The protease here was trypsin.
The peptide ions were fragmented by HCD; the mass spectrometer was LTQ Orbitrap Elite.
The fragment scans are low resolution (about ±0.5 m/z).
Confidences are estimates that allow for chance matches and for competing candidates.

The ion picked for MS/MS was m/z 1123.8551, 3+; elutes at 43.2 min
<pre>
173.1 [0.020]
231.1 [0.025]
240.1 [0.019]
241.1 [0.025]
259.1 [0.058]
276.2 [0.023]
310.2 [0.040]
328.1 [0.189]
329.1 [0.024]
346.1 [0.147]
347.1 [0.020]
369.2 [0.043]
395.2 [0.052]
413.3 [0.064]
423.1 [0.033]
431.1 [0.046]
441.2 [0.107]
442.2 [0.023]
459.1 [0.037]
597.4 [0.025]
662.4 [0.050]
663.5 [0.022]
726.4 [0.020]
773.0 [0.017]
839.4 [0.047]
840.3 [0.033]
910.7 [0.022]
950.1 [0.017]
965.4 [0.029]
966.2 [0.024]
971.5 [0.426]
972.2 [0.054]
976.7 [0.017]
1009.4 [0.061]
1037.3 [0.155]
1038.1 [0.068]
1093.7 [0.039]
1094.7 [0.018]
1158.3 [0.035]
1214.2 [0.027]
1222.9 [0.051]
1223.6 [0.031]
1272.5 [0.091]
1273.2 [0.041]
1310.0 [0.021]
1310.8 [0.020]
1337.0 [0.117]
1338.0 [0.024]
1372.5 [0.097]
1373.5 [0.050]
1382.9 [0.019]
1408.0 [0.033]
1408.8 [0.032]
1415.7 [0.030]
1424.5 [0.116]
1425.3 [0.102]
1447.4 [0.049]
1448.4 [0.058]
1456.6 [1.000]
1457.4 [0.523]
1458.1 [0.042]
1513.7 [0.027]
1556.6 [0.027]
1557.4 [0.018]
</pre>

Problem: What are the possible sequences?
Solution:
- EESIPAAEVEELPNEHVEEM(+15.99)TNTIGESIKE | firm

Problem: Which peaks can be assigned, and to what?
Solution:
231.1	a2
241.1	b2-H2O
276.2	y2
328.1	b3-H2O
346.1	b3
441.2	b4-H2O
442.2	b4-H2O M+1
459.1	b4
662.4	y6
663.5	y6 M+1
971.5	y26+++
1037.3	y18++
1093.7	y19++
1158.3	y20++
1222.9	y21++
1272.5	y22++
1337.0	y23++
1372.5	y24++
1408.0	y25++
1456.6	y26++
1556.6	y28++

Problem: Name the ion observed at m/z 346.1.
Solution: m/z 346.1 represents b3, namely the first 3 residues (EES), charge 1+.

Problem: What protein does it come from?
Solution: 4-hydroxy-3-methylbut-2-enyl diphosphate reductase (ispH, B8I2T6, Ruminiclostridium cellulolyticum), residues 643 to 672.